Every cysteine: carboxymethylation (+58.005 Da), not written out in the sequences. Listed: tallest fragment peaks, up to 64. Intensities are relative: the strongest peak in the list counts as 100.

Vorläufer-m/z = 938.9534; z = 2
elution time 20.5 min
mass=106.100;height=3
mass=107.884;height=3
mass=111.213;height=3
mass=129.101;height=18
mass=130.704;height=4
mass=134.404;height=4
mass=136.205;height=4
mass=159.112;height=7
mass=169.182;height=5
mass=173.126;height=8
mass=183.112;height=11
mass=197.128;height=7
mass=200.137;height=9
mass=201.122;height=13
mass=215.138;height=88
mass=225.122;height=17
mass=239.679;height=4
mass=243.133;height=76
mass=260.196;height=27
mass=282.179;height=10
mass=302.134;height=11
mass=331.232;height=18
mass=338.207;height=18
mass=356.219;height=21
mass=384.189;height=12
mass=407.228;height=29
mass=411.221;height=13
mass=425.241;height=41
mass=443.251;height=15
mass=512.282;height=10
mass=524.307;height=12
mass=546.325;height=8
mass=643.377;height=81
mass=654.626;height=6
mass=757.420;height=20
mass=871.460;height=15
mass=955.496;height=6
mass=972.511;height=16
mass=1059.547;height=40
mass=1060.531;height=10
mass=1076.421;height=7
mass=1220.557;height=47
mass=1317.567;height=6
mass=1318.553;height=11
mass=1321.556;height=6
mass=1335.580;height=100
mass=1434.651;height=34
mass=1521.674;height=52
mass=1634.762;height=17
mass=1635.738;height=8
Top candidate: EILSVDCSTNNPSQAKL (prob. 0.99)
Modifications: only the fixed ones
Elemental formula: C77H129N21O31S
Theoretical neutral mass: 1875.8884 Da
Mass error: +2.0 ppm
Intensity explained: 85%
Bonds covered: 13 of 16
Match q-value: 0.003
Organism: Homo sapiens
Residues whose order the peaks leave open: E1-I2, S13-Q14, K16-L17
Fragment assignments: y2 +KL at 260.196, y3 +A at 331.232, y5 +SQ at 546.325, y6 +P at 643.377, y7 +N at 757.420, y8 +N at 871.460, y9 +T at 972.511, y10 +S at 1059.547, y11 +C at 1220.557, y12 +D at 1335.580, y13 +V at 1434.651, y14 +S at 1521.674, y15 +L at 1634.762, b2 +EI at 243.133, b3 +L at 356.219, b4 +S at 443.251, y9-17 at 955.496, y12-18 at 1317.567, y12-17 at 1318.553, b2-18 at 225.122, b3-18 at 338.207, b4-18 at 425.241, b5-18 at 524.307, a2 at 215.138, internal LS-28 at 173.126, internal LS-18 at 183.112, internal AK at 200.137, internal LS at 201.122, internal SVD at 302.134, internal PSQA at 384.189, internal PSQAK at 512.282

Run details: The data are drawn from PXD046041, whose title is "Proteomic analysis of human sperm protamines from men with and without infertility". The sample was obtained from Homo sapiens. The proteins underwent trypsin digestion. For these measurements the instrument was Orbitrap Fusion Lumos.